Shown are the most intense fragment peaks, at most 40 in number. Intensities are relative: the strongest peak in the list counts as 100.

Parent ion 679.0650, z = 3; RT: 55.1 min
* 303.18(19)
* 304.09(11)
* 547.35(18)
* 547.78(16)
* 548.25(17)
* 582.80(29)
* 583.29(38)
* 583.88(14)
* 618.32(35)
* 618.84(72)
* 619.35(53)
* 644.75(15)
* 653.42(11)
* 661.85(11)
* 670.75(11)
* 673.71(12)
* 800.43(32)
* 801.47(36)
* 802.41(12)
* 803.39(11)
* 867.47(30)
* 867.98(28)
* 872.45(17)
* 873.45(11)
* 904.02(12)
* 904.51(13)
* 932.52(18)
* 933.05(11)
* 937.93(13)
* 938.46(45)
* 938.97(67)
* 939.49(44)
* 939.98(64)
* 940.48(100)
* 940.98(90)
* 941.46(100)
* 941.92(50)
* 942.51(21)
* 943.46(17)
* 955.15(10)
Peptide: (tmtpro)-K(tmtpro)ENLAAPIGTEQR, good
PTMs: a TMTpro tag on the N-terminus and a TMTpro tag on K1
Formula: C76[13C]14H153N21[15N]4O27
Mass error: +0.6 ppm
Backbone bonds with an ion: 4 of 12
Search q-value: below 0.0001
Source protein: phosphoserine phosphatase (KY5_1405c, A0A291Q4J3)
Residues: 203-215
Species: Streptomyces formicae
Annotation:
y2: 303.18
b4(2+): 547.35
b5(2+): 582.80
b6(2+): 618.84
y7: 800.43
b11(2+): 867.47

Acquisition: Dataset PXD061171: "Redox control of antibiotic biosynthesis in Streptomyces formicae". Sample source (organism): Streptomyces formicae. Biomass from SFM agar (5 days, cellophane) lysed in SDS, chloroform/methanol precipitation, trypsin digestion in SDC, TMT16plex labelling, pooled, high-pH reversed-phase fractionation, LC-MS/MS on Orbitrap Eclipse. Conditions of this sample: material: whole-cell biomass; medium: SFM agar; time: 5 days growth. Enzyme used for proteolysis: trypsin. MS/MS on Orbitrap Eclipse, fragmentation by CID. Fragment masses are of low resolution, good to about 0.5 m/z.